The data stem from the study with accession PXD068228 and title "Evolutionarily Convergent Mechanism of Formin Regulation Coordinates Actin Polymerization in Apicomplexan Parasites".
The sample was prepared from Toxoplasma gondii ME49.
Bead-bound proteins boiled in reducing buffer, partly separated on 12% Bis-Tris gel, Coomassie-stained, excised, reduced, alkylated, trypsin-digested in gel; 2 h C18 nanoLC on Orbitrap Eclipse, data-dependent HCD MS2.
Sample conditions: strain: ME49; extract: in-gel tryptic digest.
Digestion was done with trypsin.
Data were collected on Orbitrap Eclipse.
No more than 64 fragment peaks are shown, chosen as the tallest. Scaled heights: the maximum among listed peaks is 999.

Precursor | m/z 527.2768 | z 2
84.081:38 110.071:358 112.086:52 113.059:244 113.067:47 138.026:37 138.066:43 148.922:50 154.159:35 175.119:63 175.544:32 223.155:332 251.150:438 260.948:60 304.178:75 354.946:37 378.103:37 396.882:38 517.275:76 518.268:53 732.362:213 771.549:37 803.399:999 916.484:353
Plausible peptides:
#1 HLASQGPSTR 99%
Chemical formula: C43H72N16O15; Calculated monoisotopic mass: 1052.5363 Da; Matched intensity: 80%; Bonds covered: 5 of 9; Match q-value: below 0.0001; From protein: Eukaryotic translation initiation factor 5B (TGME49_214270, S8GDQ5); Protein's organism: Toxoplasma gondii
Fragment matches:
110.07 → Imm-H
112.09 → Imm-R-NH3
175.12 → y1
223.16 → a2
251.15 → b2
304.18 → b3-H2O
517.28 → y5
518.27 → prec-H2O++
732.36 → y7
803.40 → y8
916.48 → y9